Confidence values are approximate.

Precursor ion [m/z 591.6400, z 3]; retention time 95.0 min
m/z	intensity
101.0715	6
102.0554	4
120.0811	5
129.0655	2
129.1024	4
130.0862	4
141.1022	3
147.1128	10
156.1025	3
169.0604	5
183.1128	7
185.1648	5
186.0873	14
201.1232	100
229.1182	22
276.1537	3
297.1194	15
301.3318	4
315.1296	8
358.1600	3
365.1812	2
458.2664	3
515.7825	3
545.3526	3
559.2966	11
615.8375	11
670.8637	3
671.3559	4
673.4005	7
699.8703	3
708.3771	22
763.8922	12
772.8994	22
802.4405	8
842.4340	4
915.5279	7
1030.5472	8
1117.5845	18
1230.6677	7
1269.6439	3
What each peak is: imm. Q (101.0715); imm. E (102.0554); y1-H2O (129.1024); y1-NH3 (130.0862); y1 (147.1128); internal GQ (186.0873); a2 (201.1232); b2 (229.1182); y2 (276.1537); internal EGQ-H2O (297.1194); internal EGQ (315.1296); b3 (358.1600); y7++ (458.2664); y8++ (515.7825); y9++ (559.2966); y10++ (615.8375); y11-H2O++ (670.8637); y11-NH3++ (671.3559); y5 (673.4005); y12-NH3++ (699.8703); y12++ (708.3771); y13-H2O++ (763.8922); y13++ (772.8994); y6 (802.4405); y7 (915.5279); y8 (1030.5472); y9 (1117.5845); y10 (1230.6677)
Ranked matches:
* DLEGQLSDLEQRLEK, 0.99
Elemental formula: C74H125N21O29
Matched intensity: 88%
From protein: Homer protein homolog 1 (Homer1, Q9Z2Y3)
Residues the ladder does not order: D1-L2, G4-Q5, Q11-L13

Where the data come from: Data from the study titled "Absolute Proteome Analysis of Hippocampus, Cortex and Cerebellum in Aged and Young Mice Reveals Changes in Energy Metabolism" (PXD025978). The specimen is from Mus musculus. Cleaved with trypsin. These are HCD spectra acquired on Q Exactive HF.